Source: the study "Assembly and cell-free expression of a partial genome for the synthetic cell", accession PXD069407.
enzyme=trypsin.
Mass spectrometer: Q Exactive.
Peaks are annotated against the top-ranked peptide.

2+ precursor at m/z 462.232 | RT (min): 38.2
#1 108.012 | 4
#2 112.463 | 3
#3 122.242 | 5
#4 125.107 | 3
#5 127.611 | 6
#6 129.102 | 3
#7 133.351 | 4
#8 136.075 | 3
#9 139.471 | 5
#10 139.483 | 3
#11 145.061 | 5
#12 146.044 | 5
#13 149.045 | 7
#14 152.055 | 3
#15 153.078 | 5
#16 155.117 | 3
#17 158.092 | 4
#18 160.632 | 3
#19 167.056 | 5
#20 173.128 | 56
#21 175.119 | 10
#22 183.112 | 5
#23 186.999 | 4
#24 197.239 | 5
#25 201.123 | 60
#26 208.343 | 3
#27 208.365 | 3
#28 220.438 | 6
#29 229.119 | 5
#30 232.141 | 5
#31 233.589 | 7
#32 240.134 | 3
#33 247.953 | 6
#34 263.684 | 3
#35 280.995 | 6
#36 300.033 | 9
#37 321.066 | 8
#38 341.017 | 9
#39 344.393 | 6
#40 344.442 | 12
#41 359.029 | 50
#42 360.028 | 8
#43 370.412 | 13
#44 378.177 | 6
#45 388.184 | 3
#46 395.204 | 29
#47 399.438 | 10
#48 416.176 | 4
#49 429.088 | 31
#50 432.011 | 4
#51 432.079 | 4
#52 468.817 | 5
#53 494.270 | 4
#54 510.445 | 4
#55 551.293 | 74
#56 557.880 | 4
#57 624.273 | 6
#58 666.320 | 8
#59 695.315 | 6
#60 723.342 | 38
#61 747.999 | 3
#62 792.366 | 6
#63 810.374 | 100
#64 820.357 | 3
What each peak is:
  175.12 y1 +R
  232.14 y2 +G
  395.20 y3 +Y
  494.27 y4 +V
  551.29 y5 +G
  666.32 y6 +D
  723.34 y7 +G
  810.37 y8 +S
  201.12 b2 +IS
  158.09 y1-NH3
  378.18 y3-NH3
  792.37 y8-H2O
  183.11 b2-H2O
  240.13 b3-H2O
  173.13 a2
  145.06 SG internal
  136.08 imm(Y)
Proposed peptides:
1. ISGDGVYGR (almost certain, 99%)
Chemical formula: C39H62N12O14
Intensity explained: 57%
Backbone bonds with an ion: 8 of 8
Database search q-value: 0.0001
Protein match: Peptide chain release factor 1 (prfA, P0A7I2)
Measured neutral mass: 922.449 Da
Order taken from the database: none